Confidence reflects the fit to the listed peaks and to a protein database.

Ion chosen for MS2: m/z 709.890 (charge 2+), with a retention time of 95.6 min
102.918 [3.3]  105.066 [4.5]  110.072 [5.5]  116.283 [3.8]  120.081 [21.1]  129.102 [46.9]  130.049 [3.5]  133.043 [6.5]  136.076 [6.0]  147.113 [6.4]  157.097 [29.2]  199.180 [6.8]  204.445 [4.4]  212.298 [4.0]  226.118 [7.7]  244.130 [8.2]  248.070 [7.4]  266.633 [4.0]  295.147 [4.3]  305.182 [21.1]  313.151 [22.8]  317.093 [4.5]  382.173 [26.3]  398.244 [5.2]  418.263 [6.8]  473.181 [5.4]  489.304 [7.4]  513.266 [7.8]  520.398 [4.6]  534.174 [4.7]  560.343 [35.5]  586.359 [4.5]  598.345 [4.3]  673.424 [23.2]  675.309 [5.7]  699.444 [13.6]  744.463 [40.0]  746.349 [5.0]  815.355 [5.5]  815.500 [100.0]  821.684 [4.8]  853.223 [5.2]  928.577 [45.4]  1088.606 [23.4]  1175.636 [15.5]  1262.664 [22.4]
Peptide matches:
* (+43.01)-LSSC(+57.02)IAAIAALSAK: 0.99
Elemental formula: C60H107N17O20S | Share of listed intensity explained: 75% | Bond coverage: 12 of 13
Matched peaks: 129.102 a(1)+ | 133.043 immonium C(cam) | 147.113 y(1)+ | 157.097 b(1)+ | 226.118 b(2)-H2O+ | 244.130 b(2)+ | 248.070 internal SC(+57.02) | 305.182 y(3)+ | 313.151 b(3)-H2O+ | 418.263 y(4)+ | 473.181 b(4)-H2O+ | 489.304 y(5)+ | 560.343 y(6)+ | 673.424 y(7)+ | 675.309 b(6)+ | 744.463 y(8)+ | 746.349 b(7)+ | 815.500 y(9)+ | 928.577 y(10)+ | 1088.606 y(11)+ | 1175.636 y(12)+ | 1262.664 y(13)+

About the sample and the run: Species of origin: Homo sapiens. The sample: strain: U2OS; treatment: hydroxyurea; time: 2 h; extract: His10-SUMO-2 conjugate purification (denaturing). Proteolysis: trypsin. Which fragmentation method? HCD.